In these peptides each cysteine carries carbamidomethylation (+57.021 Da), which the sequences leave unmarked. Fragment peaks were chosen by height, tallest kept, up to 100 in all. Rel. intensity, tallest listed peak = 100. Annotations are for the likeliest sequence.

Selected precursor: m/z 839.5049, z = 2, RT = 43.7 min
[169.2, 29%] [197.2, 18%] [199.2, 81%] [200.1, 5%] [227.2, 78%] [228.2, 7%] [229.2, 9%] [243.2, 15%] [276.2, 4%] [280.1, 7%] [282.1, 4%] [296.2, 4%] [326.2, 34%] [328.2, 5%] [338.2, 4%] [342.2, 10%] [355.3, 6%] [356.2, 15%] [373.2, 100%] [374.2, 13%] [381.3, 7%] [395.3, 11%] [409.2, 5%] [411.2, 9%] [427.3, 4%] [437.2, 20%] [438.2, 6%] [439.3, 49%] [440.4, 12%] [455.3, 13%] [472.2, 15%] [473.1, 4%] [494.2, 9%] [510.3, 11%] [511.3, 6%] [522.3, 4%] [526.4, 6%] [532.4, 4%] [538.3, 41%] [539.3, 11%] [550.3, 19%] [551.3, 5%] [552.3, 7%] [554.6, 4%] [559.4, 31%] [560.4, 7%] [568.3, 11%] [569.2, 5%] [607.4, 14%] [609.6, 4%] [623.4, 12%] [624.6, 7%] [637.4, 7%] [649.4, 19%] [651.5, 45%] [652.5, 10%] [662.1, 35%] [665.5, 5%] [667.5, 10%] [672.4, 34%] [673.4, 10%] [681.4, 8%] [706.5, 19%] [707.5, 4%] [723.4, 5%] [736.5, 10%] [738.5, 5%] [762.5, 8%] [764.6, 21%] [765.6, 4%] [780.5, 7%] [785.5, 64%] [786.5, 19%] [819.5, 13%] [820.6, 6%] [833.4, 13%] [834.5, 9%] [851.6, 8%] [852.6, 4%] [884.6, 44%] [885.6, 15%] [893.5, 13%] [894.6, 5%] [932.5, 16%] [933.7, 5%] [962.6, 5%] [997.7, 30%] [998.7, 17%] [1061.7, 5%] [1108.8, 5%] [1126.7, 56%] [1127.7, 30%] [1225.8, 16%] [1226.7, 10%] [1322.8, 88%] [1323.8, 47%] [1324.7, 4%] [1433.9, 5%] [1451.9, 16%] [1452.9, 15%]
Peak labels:
y2+ +EK: 276.2
y3+ +P: 373.2
y4+ +V: 472.2
y5+ +S: 559.4
y6+ +I: 672.4
y7+ +I: 785.5
y8+ +V: 884.6
y9+ +L: 997.7
y10+ +E: 1126.7
y11+ +V: 1225.8
y12+ +P: 1322.8
y12++: 662.1
y13+ +E: 1451.9
b2+ +LL: 227.2
b3+ +E: 356.2
b5+ +PV: 552.3
b6+ +E: 681.4
b8+ +LV: 893.5
y3-H2O+: 355.3
y4-NH3+: 455.3
y10-H2O+: 1108.8
y13-H2O+: 1433.9
b3-H2O+: 338.2
a2+: 199.2
a3+: 328.2
y3+ iso1: 374.2
y4+ iso1: 473.1
y5+ iso1: 560.4
y6+ iso1: 673.4
y7+ iso1: 786.5
y8+ iso1: 885.6
b8+ iso1: 894.6
y9+ iso1: 998.7
y10+ iso1: 1127.7
y11+ iso1: 1226.7
y12+ iso1: 1323.8
y13+ iso1: 1452.9
What it could be:
#1 LLEPVELVIISVPEK: 99%
Mods: none
Error: -0.7 ppm
Share of listed intensity explained: 58%
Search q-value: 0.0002
Observed mass: 1676.995 Da
Order not fixed by the main ion series: E14-K15

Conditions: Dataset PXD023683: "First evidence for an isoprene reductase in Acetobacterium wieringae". Digestion: trypsin. Note that the data were acquired on Orbitrap Fusion Lumos with HCD fragmentation. Fragments were measured at unit resolution, so match them within 0.5 m/z.